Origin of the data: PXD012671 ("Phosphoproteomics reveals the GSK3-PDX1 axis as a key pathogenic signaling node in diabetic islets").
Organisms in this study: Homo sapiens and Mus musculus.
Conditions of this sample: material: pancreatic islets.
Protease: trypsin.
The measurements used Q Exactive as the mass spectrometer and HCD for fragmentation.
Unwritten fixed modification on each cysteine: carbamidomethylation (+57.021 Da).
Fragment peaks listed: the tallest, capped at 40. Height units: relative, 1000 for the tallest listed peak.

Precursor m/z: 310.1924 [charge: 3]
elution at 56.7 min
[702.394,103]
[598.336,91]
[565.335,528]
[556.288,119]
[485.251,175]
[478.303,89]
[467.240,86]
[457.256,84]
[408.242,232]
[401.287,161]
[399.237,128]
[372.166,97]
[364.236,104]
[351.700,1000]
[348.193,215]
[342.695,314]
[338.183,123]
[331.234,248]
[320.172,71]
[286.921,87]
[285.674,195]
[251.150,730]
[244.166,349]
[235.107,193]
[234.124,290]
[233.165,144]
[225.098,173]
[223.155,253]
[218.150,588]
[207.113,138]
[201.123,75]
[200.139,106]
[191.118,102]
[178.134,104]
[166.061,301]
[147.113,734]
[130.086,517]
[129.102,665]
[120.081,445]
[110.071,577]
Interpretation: LLHSFLAK (prob. 99%)
PTMs: none
Chemical formula: C45H73N11O10
Calculated monoisotopic mass: 927.5542 Da
Matched intensity: 81%
Bonds covered: 7 of 7
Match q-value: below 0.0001
From protein: Acyl-coenzyme A thioesterase 9, mitochondrial (ACOT9, Q9Y305)
Taxon: Homo sapiens
Residues the ladder does not order: none
Peak labels:
- y1, 147.113
- y2, 218.150
- y3, 331.234
- y4, 478.303
- y5, 565.335
- y6, 702.394
- y6(2+), 351.700
- y7(2+), 408.242
- b3, 364.236
- b5, 598.336
- y1-H2O, 129.102
- y1-NH3, 130.086
- y2-H2O, 200.139
- y2-NH3, 201.123
- y6-H2O(2+), 342.695
- y7-H2O(2+), 399.237
- int(SF-CO), 207.113
- int(LH-CO), 223.155
- int(HS), 225.098
- int(SF), 235.107
- int(LH), 251.150
- int(LHS-H2O), 320.172
- int(LHS), 338.183
- int(SFL), 348.193
- int(HSF), 372.166
- int(LHSF), 485.251
- immonium H, 110.071
- immonium F, 120.081